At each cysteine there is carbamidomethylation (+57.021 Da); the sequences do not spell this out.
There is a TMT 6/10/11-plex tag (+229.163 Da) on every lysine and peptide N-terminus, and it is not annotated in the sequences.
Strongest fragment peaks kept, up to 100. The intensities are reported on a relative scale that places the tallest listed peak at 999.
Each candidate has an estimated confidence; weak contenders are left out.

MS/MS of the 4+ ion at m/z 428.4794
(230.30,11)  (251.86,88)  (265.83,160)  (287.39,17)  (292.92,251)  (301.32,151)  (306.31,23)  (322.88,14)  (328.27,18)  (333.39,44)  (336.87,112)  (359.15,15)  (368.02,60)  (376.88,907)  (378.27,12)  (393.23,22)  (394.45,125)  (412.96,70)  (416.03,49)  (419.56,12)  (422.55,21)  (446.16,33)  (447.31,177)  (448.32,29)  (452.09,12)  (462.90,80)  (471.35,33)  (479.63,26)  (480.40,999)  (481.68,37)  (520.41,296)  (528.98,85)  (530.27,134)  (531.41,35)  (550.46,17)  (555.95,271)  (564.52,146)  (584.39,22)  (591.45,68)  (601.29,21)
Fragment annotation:
  447.31 y2
  584.39 y3
  292.92 y3^2
  376.88 y5^2
  462.90 y7^2
  520.41 y8^2
  555.95 y9^2
  591.45 y10^2
  393.23 b1
  530.27 b2
  265.83 b2^2
  601.29 b3
  301.32 b3^2
  336.87 b4^2
  394.45 b5^2
  480.40 b7^2
  528.98 b8^2
  564.52 b9^2
  448.32 y2 13C
  531.41 b2 13C
Interpretation: YHAADGDPAHAK
ID confidence: 99%
Other possibilities: none close
Calculated mass: 1709.8891 Da; Share of listed intensity explained: 87%; Backbone bonds with an ion: 9 of 11; Species: Paratrimastix pyriformis

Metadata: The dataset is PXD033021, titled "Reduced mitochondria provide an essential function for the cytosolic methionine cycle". Sample organism: Paratrimastix pyriformis. Recorded for this sample: material: cells; tmt channels: differential centrifugation subcellular fractions (LOPIT). Digestion: trypsin. For these measurements the instrument was Orbitrap Fusion and fragmentation was done by CID. Fragments were measured at unit resolution, so match them within 0.5 m/z.